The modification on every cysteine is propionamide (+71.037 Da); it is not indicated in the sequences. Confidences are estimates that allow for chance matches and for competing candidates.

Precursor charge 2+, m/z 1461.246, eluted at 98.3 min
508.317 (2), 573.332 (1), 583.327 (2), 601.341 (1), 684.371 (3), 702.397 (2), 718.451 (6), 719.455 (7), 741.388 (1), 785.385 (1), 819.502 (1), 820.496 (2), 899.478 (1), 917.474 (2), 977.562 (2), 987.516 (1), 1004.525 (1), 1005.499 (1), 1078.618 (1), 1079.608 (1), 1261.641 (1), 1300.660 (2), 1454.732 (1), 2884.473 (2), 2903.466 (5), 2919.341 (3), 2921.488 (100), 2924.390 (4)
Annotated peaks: y4 508.317 | b5-H2O 583.327 | b5 601.341 | b6-H2O 684.371 | b6 702.397 | y6 718.451 | b7-H2O 741.388 | y7 819.502 | b9-H2O 899.478 | b9 917.474 | y9 977.562 | b10 1004.525 | y10 1078.618 | b13 1300.660
Likeliest peptide: LLCSITGGTSPAQWEDITGTTPLTFIK (confidence 90%)
Formula: C131H209N31O42S
Calculated monoisotopic mass: 2920.4892 Da
Measured neutral mass: 2920.477 Da
Order not shown by the fragments: L1-I5, G7-T9, P11-Q13, W14-I17, G19-T20, P22-L23, T24-K27

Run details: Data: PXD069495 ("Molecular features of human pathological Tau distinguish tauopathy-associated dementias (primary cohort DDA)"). The sample originates from Homo sapiens. The peptides result from digestion with trypsin. For these measurements the instrument was timsTOF Pro.